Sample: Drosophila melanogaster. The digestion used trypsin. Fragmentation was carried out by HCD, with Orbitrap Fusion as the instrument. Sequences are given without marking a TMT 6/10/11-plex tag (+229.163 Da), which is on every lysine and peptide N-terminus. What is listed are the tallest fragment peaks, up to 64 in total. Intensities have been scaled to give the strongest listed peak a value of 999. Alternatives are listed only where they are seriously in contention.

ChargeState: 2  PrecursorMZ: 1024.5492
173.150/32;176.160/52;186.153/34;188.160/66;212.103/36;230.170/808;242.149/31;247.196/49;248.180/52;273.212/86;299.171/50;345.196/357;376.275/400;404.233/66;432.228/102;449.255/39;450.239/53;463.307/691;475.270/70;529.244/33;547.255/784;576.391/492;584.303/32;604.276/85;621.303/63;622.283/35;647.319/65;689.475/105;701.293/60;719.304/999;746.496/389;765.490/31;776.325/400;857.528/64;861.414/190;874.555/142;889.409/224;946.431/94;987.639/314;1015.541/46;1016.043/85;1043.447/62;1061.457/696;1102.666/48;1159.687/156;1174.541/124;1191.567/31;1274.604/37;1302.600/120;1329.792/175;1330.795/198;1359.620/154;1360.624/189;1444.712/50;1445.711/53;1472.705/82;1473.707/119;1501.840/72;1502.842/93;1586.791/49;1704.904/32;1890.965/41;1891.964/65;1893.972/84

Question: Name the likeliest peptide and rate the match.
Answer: DSDGDGIGDLQGIISK
Confidence: 99%
Also possible: nothing close

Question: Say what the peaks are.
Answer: 376.275 y1, 463.307 y2, 576.391 y3, 689.475 y4, 746.496 y5, 874.555 y6, 987.639 y7, 1102.666 y8, 1159.687 y9, 1329.792 y11, 1501.840 y13, 345.196 b1, 432.228 b2, 547.255 b3, 604.276 b4, 719.304 b5, 776.325 b6, 889.409 b7, 946.431 b8, 1061.457 b9, 1174.541 b10, 1302.600 b11, 1359.620 b12, 1472.705 b13, 857.528 y6-NH3, 529.244 b3-H2O, 701.293 b5-H2O, 1043.447 b9-H2O, 404.233 a2, 861.414 a7, 1274.604 a11, 1444.712 a13, 1015.541 precursor-H2O++, 1016.043 precursor-NH3++, 242.149 LQ internal, 299.171 LQG internal, 230.170 tag ion, 1330.795 y11 13C, 1360.624 b12 13C, 1445.711 a13 13C, 1473.707 b13 13C, 1502.842 y13 13C

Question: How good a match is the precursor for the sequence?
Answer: The m/z calculates to 1024.5492, so the error is 0.0 ppm.

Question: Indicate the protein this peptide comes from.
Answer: alpha-glucosidase (Mal-A6, A1Z7F1), residues 59 to 74; it is shared, with other genes numbering 3.

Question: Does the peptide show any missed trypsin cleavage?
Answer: The peptide contains none.

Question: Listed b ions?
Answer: b1, b2, b3, b4, b5, b6, b7, b8, b9, b10, b11, b12 and b13.